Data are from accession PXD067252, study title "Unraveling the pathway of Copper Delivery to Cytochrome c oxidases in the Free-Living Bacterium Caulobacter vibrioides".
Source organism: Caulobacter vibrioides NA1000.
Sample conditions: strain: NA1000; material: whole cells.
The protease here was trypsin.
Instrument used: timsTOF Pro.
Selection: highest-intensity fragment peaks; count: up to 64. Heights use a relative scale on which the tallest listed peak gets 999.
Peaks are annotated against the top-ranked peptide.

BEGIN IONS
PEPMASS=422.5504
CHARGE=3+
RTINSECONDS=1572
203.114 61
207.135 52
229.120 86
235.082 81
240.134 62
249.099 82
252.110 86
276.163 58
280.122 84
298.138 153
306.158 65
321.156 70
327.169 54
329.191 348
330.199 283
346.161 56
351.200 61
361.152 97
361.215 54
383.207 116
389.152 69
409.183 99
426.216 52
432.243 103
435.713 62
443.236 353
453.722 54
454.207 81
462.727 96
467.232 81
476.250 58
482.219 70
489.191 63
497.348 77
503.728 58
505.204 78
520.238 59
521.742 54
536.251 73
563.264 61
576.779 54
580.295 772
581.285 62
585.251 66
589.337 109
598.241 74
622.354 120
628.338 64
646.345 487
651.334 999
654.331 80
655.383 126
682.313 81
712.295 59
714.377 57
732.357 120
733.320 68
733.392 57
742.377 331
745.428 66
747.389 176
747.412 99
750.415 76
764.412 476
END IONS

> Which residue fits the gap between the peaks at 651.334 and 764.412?
A residue mass of 113.084, that of leucine or isoleucine (L/I), matches the observed gap of 113.078.

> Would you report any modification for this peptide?
Yes. Modification(s): carbamidomethylation on C4.

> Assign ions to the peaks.
329.191 (y3), 443.236 (y4), 580.295 (y5), 651.334 (y6), 764.412 (y7), 462.727 (y8^2), 520.238 (y9^2), 576.779 (y10^2), 426.216 (y4-17), 563.264 (y5-17), 747.389 (y7-17), 454.207 (y8-17^2), 229.120 (int(LD)), 252.110 (int(HN)), 482.219 (int(C[Carbamidomethyl]LAH))

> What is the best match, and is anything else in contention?
LLDC[Carbamidomethyl]LAHNPGR
Posterior probability: 99%

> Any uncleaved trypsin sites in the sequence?
There are none.

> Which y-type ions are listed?
y3, y4, y5, y6, y7, y8, y9 and y10.

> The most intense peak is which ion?
The peak at m/z 651.334 comes from y6, that is, the last 6 residues (AHNPGR), charge 1+.